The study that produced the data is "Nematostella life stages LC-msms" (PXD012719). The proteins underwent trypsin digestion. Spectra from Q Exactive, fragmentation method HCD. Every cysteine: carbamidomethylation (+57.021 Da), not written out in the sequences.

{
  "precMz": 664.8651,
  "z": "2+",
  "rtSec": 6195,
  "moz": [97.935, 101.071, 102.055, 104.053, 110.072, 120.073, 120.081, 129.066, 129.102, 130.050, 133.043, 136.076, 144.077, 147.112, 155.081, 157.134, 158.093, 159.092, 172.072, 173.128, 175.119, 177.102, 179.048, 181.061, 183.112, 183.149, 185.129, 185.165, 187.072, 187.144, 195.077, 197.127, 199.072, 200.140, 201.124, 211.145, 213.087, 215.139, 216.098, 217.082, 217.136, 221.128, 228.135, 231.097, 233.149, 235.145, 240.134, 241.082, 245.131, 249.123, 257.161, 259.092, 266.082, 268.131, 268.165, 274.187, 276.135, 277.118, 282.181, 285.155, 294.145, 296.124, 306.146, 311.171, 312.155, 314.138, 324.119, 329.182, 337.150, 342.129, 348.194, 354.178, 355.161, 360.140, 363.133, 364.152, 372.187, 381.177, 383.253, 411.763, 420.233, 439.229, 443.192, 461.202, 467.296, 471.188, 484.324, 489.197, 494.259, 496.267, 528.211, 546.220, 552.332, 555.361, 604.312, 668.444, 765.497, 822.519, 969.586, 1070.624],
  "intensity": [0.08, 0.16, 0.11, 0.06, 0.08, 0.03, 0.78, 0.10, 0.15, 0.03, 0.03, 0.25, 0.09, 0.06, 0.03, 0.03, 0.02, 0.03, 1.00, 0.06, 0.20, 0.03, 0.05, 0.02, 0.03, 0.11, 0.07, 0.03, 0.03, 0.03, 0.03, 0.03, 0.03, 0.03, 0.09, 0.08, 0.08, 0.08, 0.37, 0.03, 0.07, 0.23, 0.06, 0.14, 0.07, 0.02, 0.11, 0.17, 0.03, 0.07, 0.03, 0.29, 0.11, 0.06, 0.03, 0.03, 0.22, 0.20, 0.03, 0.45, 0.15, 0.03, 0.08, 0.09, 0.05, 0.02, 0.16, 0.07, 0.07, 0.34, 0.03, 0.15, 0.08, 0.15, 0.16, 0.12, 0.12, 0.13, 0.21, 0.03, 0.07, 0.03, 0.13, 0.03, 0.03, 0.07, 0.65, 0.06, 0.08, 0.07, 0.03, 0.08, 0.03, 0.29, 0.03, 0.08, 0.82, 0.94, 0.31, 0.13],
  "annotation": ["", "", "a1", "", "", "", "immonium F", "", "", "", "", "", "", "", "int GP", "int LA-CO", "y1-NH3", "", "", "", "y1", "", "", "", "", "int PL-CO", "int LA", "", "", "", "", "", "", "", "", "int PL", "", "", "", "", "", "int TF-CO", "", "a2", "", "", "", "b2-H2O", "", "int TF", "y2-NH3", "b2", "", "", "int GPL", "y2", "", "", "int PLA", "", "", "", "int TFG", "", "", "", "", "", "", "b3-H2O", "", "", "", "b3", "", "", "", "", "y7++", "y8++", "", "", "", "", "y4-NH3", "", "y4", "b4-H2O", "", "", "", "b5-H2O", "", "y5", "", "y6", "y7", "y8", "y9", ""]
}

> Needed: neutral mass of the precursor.
Result 1327.716 Da; calc: (m/z − 1.00728) × 2.

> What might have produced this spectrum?
EETFGPLAPLVR
Confidence: firm, 99%

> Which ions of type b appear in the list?
b2 and b3.

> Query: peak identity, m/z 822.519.
m/z 822.519 is y8: the last 8 residues (GPLAPLVR), charge 1+.

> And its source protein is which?
Succinate-semialdehyde dehydrogenase (NEMVEDRAFT_v1g162370, A7RT61), residues 389 to 400.

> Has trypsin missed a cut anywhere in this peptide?
No site was missed.